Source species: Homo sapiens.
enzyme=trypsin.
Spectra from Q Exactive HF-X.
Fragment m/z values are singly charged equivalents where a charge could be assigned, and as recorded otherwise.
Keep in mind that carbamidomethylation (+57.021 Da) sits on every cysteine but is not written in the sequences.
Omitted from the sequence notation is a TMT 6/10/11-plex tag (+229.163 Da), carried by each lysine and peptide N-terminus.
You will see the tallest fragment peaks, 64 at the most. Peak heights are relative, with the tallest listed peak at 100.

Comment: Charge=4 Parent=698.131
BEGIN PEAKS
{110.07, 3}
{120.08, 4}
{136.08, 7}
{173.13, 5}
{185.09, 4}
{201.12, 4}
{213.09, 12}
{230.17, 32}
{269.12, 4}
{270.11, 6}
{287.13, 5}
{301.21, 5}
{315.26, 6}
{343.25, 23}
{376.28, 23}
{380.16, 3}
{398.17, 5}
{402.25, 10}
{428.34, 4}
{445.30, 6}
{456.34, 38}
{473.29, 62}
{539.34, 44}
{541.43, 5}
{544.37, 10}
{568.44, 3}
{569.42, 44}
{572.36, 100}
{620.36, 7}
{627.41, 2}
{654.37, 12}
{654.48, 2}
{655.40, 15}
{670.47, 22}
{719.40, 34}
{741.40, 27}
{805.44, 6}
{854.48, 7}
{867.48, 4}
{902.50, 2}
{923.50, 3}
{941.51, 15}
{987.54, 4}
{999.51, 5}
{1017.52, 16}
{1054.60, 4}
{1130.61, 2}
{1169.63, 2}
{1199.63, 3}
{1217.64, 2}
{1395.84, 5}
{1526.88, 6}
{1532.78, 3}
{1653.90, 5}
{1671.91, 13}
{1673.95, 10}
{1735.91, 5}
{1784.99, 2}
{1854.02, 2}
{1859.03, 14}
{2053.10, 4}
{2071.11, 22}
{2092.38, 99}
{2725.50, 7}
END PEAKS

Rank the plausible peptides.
{"ATAVM(ox)PDGQFKDISLSDYK": "very high"}

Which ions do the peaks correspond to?
572.36 [b4+] | 473.29 [b3+] | 539.34 [y2+] | 719.40 [b5+] | 230.17 [whole tag] | 741.40 [y4+] | 376.28 [y1+] | 2071.11 [y14+] | 941.51 [y6+] | 655.40 [b5-CH4SO+] | 1859.03 [y12+] | 1671.91 [b12-CH4SO+] | 654.37 [y3+] | 213.09 [internal PD] | 402.25 [b2+] | 544.37 [a4+] | 1673.95 [y10+] | 620.36 [internal FKD] | 854.48 [y5+] | 136.08 [imm(Y)] | 1526.88 [y9+] | 270.11 [internal PDG] | 445.30 [a3+] | 398.17 [internal PDGQ] | 1735.91 [b12+] | 173.13 [internal IS-CO] | 301.21 [b1+] | 2053.10 [y14-H2O+] | 201.12 [internal IS] | 1054.60 [y7+] | 987.54 [y13++] | 120.08 [imm(F)] | 867.48 [b7-CH4SO+] | 185.09 [internal PD-CO] | 1199.63 [b10-CH4SO+] | 923.50 [y6-H2O+] | 902.50 [internal PDGQFK] | 1169.63 [y8+] | 1784.99 [y11-NH3+]

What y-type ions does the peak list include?
y1, y2, y3, y4, y5, y6, y7, y8, y9, y10, y12, y13 and y14.

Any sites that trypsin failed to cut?
1, located after K11.

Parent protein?
Peroxiredoxin-1 (PRDX1, Q06830), residues 17 to 35.